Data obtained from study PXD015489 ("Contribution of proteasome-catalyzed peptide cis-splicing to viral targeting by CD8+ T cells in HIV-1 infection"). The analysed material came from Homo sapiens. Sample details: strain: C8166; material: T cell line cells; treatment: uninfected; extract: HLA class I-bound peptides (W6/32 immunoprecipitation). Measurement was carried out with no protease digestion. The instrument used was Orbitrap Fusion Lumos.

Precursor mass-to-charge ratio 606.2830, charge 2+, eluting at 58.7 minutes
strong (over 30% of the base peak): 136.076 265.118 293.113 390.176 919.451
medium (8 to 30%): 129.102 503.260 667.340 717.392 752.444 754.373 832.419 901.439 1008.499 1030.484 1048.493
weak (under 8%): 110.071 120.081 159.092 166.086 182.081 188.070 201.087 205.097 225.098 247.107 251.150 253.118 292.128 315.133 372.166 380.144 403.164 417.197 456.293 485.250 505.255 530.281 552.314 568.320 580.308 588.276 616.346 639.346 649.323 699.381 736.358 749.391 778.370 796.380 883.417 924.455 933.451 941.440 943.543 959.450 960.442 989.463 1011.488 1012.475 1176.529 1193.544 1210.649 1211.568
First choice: YESDTLLHSF (prob. 0.99)
Mods: none; Elemental formula: C55H78N12O19; Calculated monoisotopic mass: 1210.5506 Da; Error: +0.7 ppm; Bonds covered: 9 of 9; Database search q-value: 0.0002; Taxon: Homo sapiens; Residues whose order the peaks leave open: none
Fragment matches:
110.071	H immonium
120.081	F immonium
136.076	Y immonium
166.086	y(1)
225.098	internal-HS
251.150	internal-LH
253.118	y(2)
265.118	a(2)
293.113	b(2)
372.166	y(3)-18
380.144	b(3)
390.176	y(3)
417.197	internal-SDTL
485.250	y(4)-18
503.260	y(4)
616.346	y(5)
699.381	y(6)-18
717.392	y(6)
832.419	y(7)
901.439	y(8)-18
919.451	y(8)
941.440	b(8)-18
959.450	b(8)
1030.484	y(9)-18
1048.493	y(9)